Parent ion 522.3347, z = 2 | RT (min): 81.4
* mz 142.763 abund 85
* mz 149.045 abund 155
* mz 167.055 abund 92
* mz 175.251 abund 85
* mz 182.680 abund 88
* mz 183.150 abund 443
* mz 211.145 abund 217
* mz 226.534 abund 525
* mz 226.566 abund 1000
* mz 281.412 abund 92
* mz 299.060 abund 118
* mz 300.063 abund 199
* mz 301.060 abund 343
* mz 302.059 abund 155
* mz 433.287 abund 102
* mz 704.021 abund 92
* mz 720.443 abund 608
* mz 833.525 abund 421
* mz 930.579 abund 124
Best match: LPLGLVYLR, probability 0.90
Mods: none
Elemental formula: C51H86N12O11
Monoisotopic mass: 1042.6539 Da
Precursor mass error: +0.9 ppm
Matched intensity: 37%
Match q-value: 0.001
Explained peaks: a2 183.150; b2 211.145; y6 720.443; y7 833.525; y8 930.579

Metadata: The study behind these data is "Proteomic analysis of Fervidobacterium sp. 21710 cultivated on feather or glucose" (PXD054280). The sample: organism: Fervidobacterium sp; strain: DSM 21710; genome: CP126500. Digest: trypsin. The instrument in this experiment was Orbitrap Exploris 480.